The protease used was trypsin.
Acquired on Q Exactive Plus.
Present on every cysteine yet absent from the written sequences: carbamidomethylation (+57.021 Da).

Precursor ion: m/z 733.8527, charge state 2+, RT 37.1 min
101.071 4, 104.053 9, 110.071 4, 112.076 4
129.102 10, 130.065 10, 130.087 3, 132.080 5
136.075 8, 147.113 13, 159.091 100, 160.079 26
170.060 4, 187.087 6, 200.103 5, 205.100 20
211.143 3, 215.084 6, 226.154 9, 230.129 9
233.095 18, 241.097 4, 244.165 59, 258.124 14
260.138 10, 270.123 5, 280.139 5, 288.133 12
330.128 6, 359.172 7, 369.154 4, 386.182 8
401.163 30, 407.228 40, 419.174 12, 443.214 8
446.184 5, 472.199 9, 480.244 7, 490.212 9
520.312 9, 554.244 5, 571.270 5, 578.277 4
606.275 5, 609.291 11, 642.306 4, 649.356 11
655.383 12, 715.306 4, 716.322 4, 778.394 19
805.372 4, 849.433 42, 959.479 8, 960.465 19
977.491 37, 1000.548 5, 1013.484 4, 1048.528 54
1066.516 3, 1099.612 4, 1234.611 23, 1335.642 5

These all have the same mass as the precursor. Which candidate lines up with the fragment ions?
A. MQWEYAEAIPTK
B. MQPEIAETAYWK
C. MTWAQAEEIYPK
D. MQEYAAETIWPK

MTWAQAEEIYPK (C). Ion types: b and y; matched: 3 for A, 2 for B, 13 for C and 3 for D.

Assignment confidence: firm, 99%
Marked peaks:
  159.09 imm(W)
  244.17 y2
  1048.53 y9
  849.43 y7
  407.23 y3
  977.49 y8
  401.16 b3-H2O
  1234.61 y10
  205.10 a2
  778.39 y6
  960.47 y8-NH3
  233.10 b2
  258.12 int. WA
  147.11 y1
  419.17 b3
  288.13 int. TW
  649.36 y5
  609.29 y10-NH3²⁺
  260.14 int. TW-CO
  129.10 y1-H2O
  104.05 imm(M)
  472.20 b4-H2O
  226.15 y2-H2O
  230.13 int. WA-CO
  520.31 y4
  490.21 b4
  386.18 int. WAQ
  959.48 y8-H2O
  136.08 imm(Y)
  443.21 int. AEEI
  480.24 y8-H2O²⁺
  359.17 int. TWA
  215.08 b2-H2O
  330.13 int. AEE
  200.10 int. AQ
  270.12 int. TW-H2O
  101.07 imm(Q)
  130.09 y1-NH3